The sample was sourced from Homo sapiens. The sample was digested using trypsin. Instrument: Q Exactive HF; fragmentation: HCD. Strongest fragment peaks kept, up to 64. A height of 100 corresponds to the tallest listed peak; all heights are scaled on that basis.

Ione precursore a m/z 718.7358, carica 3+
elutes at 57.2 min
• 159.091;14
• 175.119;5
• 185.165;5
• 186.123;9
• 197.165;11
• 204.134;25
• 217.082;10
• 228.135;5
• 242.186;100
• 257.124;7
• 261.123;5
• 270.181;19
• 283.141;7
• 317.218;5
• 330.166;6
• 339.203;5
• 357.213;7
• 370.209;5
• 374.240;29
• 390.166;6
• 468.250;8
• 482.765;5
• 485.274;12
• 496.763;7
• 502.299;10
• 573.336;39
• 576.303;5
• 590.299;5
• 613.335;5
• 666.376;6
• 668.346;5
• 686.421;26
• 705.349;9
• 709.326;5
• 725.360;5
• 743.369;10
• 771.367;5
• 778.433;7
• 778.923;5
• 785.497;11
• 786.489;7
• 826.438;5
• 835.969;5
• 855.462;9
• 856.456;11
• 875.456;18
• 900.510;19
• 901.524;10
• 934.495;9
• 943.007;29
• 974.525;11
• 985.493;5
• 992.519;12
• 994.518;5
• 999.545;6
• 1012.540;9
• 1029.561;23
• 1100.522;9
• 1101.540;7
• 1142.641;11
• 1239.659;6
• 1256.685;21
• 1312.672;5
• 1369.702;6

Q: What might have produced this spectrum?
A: (+57.02)-VISELNGKNIEDVIAQGIGK
P(correct): 0.85

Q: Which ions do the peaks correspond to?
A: y2-H2O = 186.123 | y2 = 204.134 | int SE = 217.082 | int LN = 228.135 | a2 = 242.186 | int AQG = 257.124 | b2 = 270.181 | y3 = 317.218 | int ISE = 330.166 | b3-H2O = 339.203 | b3 = 357.213 | int IAQG = 370.209 | y4 = 374.240 | b4-H2O = 468.250 | y5-NH3 = 485.274 | y5 = 502.299 | y6 = 573.336 | y7 = 686.421 | y15^2 = 778.433 | y9 = 900.510 | y18-NH3^2 = 934.495 | y18^2 = 943.007 | y19^2 = 999.545 | b9 = 1012.540 | y10 = 1029.561 | y11 = 1142.641 | y12-NH3 = 1239.659 | y12 = 1256.685 | b12 = 1369.702

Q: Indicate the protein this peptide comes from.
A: Large ribosomal subunit protein P2 (RPLP2, P05387), residues 42 to 61.

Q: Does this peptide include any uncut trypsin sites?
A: 1, after K8.